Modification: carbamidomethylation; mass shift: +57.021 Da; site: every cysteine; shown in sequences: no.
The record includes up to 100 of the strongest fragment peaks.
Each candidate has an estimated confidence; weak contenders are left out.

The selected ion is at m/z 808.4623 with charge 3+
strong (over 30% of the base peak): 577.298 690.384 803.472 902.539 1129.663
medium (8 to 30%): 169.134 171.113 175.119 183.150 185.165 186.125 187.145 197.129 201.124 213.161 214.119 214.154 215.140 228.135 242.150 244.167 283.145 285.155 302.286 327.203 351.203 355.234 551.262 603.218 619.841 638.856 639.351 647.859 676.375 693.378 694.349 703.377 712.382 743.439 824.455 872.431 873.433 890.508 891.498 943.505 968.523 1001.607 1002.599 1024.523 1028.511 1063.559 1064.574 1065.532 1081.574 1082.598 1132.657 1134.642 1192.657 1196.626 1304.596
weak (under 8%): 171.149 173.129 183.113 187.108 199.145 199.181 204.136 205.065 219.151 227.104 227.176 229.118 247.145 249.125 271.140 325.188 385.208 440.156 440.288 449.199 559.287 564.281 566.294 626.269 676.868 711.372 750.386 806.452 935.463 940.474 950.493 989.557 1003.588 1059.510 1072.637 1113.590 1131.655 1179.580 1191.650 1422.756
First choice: QILGNGQLSGLNVGAVVILPEGFK (0.98)
Mods: none | Elemental formula: C110H183N29O32 | Mass error: +2.8 ppm | Explained intensity: 53% | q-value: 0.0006 | Protein match: Cytochrome f (petA, D1J7B1) | Protein positions: 90-113 | Protein's organism: Ectocarpus siliculosus | Precursor neutral mass: 2422.365 Da | Residues the ladder does not order: Q1-I2, G4-Q7, S9-G10, L11-V13, P20-E21, G22-K24
Peak assignments: 171.11 -> internal LG | 171.15 -> internal VV-28 | 173.13 -> internal LS-28 | 183.11 -> internal LS-18 | 185.17 -> internal VI-28 | 186.13 -> internal NV-28 | 199.15 -> internal VV | 199.18 -> internal IL-28 | 201.12 -> internal LS | 213.16 -> internal VI | 214.12 -> internal NV | 214.15 -> a(2) | 227.10 -> internal PE | 227.18 -> internal IL | 228.14 -> internal LN | 242.15 -> b(2) | 271.14 -> internal NVG | 285.16 -> internal LGN | 327.20 -> internal LNV | 351.20 -> y(3) | 355.23 -> b(3) | 559.29 -> y(5)-18 | 566.29 -> b(6)-17 | 577.30 -> y(5) | 690.38 -> y(6) | 693.38 -> b(7)-18 | 694.35 -> b(7)-17 | 711.37 -> b(7) | 803.47 -> y(7) | 806.45 -> b(8)-18 | 824.46 -> b(8) | 902.54 -> y(8) | 950.49 -> b(10)-18 | 968.52 -> b(10) | 1001.61 -> y(9) | 1064.57 -> b(11)-17 | 1072.64 -> y(10) | 1082.60 -> y(22)-18^2+ | 1129.66 -> y(11) | 1422.76 -> b(15)

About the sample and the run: The sample was obtained from Ectocarpus siliculosus. The sample: strain: Ec32; material: histones from isolated nuclei; extract: acid-extracted histones, SDS-PAGE gel band, protease digest. For digestion, trypsin was used. Instrument and fragmentation method: Q Exactive HF-X, HCD.